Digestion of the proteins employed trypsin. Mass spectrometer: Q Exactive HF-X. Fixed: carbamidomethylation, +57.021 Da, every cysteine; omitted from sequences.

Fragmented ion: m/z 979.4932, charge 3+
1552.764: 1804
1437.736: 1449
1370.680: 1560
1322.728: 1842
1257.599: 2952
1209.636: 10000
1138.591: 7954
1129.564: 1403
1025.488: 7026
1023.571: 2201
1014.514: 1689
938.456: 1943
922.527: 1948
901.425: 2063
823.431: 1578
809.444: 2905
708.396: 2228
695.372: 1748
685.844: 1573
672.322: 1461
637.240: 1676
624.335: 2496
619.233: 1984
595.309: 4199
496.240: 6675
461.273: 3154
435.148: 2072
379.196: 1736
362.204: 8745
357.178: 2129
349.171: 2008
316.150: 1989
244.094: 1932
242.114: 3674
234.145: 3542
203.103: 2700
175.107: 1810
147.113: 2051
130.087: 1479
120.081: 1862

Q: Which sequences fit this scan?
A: VSLDEQTQLDQILSDLLSDQAYVSQK, probability 0.99

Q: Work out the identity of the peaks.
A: y1-NH3 130.087, y1 147.113, internal-DQ 244.094, internal-SLD 316.150, internal-QLD 357.178, y3 362.204, y4 461.273, y5 624.335, b6 672.322, y6 695.372, y7 823.431, b8 901.425, y8 938.456, b9 1014.514, y9 1025.488, b11 1257.599, b12 1370.680
Likely interfering peptide: TTGFDDIADTLTLVFDSK/2 at m/z 979.98, with b2 203.103, y2 234.145, y3 349.171, y4 496.240, y5 595.309, y6 708.396, y7 809.444, y8 922.527, y9 1023.571, y11 1209.636, y12 1322.728, y14 1552.764